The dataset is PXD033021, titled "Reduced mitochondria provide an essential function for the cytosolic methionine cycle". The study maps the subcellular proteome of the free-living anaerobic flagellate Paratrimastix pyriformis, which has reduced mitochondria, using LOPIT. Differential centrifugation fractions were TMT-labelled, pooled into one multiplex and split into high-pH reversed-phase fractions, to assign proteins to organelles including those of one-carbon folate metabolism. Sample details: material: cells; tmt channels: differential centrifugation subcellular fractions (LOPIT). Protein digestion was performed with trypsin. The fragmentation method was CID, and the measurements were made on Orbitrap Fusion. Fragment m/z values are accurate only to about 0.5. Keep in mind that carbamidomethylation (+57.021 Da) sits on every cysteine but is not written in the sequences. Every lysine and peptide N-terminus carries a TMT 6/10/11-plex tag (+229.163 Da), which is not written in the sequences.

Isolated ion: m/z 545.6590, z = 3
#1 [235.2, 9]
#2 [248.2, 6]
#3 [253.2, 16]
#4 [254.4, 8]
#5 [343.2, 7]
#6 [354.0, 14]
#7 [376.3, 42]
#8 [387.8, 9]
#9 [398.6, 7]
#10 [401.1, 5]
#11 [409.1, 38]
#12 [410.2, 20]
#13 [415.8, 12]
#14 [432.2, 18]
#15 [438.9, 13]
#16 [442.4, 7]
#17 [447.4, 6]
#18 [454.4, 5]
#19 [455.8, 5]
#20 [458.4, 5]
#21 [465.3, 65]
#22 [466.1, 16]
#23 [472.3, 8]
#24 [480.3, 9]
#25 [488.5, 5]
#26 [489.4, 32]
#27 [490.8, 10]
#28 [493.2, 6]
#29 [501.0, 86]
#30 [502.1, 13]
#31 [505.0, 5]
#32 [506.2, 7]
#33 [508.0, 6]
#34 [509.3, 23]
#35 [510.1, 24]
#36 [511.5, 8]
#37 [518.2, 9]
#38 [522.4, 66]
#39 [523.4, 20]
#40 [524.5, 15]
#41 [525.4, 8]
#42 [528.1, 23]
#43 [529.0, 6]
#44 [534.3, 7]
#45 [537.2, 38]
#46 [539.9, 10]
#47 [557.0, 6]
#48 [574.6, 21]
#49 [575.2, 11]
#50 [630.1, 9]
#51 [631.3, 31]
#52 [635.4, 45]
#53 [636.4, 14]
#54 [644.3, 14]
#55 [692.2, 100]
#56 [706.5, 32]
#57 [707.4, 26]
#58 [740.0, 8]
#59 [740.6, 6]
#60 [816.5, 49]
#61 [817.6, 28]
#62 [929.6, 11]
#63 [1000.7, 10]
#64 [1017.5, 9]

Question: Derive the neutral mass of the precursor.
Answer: M = (m/z − 1.00728) × 3 = 1633.955 Da.

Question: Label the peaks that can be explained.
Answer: 253.2 (y2); 522.4 (y4); 635.4 (y5); 706.5 (y6); 354.0 (y6 2+); 438.9 (y8 2+); 432.2 (b2); 644.3 (b4); 816.5 (b6); 929.6 (b7); 465.3 (b7 2+); 1000.7 (b8); 501.0 (b8 2+); 692.2 (b11 2+); 740.6 (b12 2+); 235.2 (y2-H2O); 409.1 (y3 or b6 2+); 539.9 (parent-H2O 3+); 523.4 (y4 M+1); 636.4 (y5 M+1); 817.6 (b6 M+1)

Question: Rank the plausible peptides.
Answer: {"MALVDGLALLRPH": 0.99}

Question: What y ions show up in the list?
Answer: y2, y4, y5, y6 and y8.

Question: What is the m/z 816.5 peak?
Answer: The signal at m/z 816.5 corresponds to b6, namely the first 6 residues (MALVDG), charge 1+.

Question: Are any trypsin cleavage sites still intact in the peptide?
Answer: Count: 0.

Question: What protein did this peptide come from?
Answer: Cullin-associated NEDD8-dissociated protein 1 (PAPYR_1660, A0ABQ8UUC3), residues 409 to 421.